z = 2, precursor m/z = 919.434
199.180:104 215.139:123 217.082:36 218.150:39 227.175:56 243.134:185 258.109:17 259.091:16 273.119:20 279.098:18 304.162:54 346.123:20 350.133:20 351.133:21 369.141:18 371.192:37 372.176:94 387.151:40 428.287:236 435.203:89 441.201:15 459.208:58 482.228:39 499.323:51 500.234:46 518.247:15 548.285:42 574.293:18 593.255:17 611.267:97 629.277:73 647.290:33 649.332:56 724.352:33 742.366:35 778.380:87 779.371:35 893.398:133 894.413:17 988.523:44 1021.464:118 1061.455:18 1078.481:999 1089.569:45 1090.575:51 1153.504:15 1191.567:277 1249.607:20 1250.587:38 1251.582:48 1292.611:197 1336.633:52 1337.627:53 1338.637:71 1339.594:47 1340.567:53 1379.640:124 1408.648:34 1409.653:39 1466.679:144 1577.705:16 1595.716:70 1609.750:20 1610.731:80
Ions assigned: 304.162 is y2 +ER; 435.203 is y3 +M; 548.285 is y4 +L; 649.332 is y5 +T; 778.380 is y6 +Q[Deamidated]; 893.398 is y7 +D; 1021.464 is y8 +Q; 1078.481 is y9 +G; 1191.567 is y10 +I; 1292.611 is y11 +T; 1379.640 is y12 +S; 1466.679 is y13 +S; 1595.716 is y14 +E; 243.134 is b2 +LE; 372.176 is b3 +E; 459.208 is b4 +S; 647.290 is b6 +ST; 1061.455 is y9-NH3; 1577.705 is y14-H2O; 441.201 is b4-H2O; 629.277 is b6-H2O; 742.366 is b7-H2O; 215.139 is a2; 217.082 is internal ES; 259.091 is internal EE; 346.123 is internal EES
ID: LEESSTIGQDQ[Deamidated]TLMER
Chance of being right: 0.99
Mods: deamidation on Q11; Formula: C74H124N20O32S; Backbone bonds with an ion: 13 of 15; Organism: Homo sapiens; Precursor neutral mass: 1836.853 Da; Residues whose order the peaks leave open: L1-E2, E15-R16

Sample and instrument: Organism(s): Homo sapiens. Experimental condition: run type: fraction series; material: cell lysate tryptic digest; method: 2D SCX-RP UHPLC-MS/MS, long gradients; fraction: SCX 10 mM salt step. The proteins were cleaved with trypsin. The experiment used HCD for fragmentation.